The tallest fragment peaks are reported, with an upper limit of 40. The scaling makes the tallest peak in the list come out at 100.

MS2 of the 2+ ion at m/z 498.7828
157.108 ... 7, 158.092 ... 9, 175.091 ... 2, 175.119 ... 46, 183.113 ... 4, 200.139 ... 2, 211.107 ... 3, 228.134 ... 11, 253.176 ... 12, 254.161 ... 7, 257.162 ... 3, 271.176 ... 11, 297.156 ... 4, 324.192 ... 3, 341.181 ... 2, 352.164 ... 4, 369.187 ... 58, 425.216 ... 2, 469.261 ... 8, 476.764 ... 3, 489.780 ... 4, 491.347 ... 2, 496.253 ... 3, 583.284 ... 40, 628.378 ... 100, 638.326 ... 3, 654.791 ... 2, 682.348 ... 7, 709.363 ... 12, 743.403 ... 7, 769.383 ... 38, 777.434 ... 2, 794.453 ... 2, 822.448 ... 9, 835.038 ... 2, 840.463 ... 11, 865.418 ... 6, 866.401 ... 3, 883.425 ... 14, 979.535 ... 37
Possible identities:
- RPDPTAAIR, 99%
Formula: C42H73N15O13 | Protein: Cyclin-T-like (LOC113504303, A0A7E5WQB7) | Protein's organism: Trichoplusia ni
Annotation: 175.12 is y1 | 628.38 is y6 | 743.40 is y7 | 840.46 is y8 | 254.16 is b2 | 369.19 is b3 | 638.33 is b6 | 709.36 is b7 | 822.45 is b8 | 157.11 is y1-18 | 158.09 is y1-17 | 271.18 is y2-17 | 257.16 is y5-18^2+ | 352.16 is b3-17 | 794.45 is a8 | 489.78 is p-18^2+ | 341.18 is int PTAA

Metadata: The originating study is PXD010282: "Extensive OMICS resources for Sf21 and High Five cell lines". Species listed for the study: Spodoptera frugiperda and Trichoplusia ni. Sample details: strain: High Five; material: cells; extract: tryptic peptides, high pH reversed-phase prefractionated; method: MaxQuant Andromeda peak list, HCD FTMS. Peptides were generated by digestion with trypsin. Charge deconvolution was applied to those fragments whose charge was readable.